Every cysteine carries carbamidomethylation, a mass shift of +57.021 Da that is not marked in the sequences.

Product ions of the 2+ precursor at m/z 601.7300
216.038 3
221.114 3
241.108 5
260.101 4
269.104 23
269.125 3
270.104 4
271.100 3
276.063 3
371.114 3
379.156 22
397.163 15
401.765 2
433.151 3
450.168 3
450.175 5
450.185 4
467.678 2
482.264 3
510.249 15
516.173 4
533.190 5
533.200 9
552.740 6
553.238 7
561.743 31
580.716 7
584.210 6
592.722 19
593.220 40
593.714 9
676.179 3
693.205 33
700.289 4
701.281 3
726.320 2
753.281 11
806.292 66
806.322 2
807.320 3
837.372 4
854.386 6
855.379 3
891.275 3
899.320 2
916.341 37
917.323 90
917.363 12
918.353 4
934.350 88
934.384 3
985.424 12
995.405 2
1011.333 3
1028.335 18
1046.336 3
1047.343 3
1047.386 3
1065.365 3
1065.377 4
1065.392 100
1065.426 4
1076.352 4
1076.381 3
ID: HMQLY[+79.9663]CDR 0.99
Mods: phosphorylation on Y5; Molecular formula: C46H72N15O17PS2; Calculated monoisotopic mass: 1201.4410 Da; Bond coverage: 6 of 7; Source protein: DNA replication licensing factor MCM5 (MCM5, P33992); Taxon: Homo sapiens; Residues whose order the peaks leave open: C6-D7
Matched peaks:
y7 1065.392
y6-NH3 917.323
y6 934.350
y5 806.292
parent-NH3 2+ 593.220
y6-H2O 916.341
y4 693.205
b2 269.104
b3-H2O 379.156
parent-H2O 2+ 592.722
b7 1028.335
b3 397.163
b4 510.249
b5 753.281
y7 2+ 533.200
parent-H3PO4 2+ isotope 553.238
parent-H3PO4 2+ 552.740
a2 241.108
y3 450.175
y7-H2O 1047.386
int CD 276.063
y4-NH3 676.179
y3-NH3 433.151
y6 2+ 467.678

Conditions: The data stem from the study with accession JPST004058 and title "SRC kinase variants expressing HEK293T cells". The sample is from Homo sapiens. The sample: strain: HEK293T; material: cell lysate; extract: TiO2 phosphopeptide enrichment. The peptides come from proteins digested with trypsin.